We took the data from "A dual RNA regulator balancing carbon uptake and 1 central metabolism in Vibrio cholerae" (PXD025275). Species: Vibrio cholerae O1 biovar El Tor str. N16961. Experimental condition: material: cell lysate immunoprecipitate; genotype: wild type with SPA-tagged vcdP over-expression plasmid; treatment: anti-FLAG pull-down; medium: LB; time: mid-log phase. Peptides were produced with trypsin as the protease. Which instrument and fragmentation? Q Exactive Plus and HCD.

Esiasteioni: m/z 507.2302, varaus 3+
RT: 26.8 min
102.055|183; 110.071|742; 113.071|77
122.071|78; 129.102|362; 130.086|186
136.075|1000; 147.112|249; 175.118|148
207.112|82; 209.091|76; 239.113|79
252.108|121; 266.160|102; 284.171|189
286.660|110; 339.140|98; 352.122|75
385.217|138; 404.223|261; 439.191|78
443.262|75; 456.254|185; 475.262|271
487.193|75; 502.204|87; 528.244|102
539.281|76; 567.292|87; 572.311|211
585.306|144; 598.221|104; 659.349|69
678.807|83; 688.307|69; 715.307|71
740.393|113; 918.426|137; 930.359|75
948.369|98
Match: YN[Deamidated]SVHGSDSPASAAR
How sure: very high, 98%
Elemental formula: C62H94N20O25
Mass error: -0.7 ppm
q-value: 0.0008
Species: Vibrio cholerae
Matched peaks: 110.071 = Imm-H, 136.075 = Imm-Y, 175.118 = y1, 286.660 = y6^2, 404.223 = y4, 439.191 = internal N[Deamidated]SVH, 475.262 = y5, 528.244 = y11^2, 572.311 = y6, 659.349 = y7, 678.807 = y14^2, 918.426 = y10, 930.359 = b9-H2O, 948.369 = b9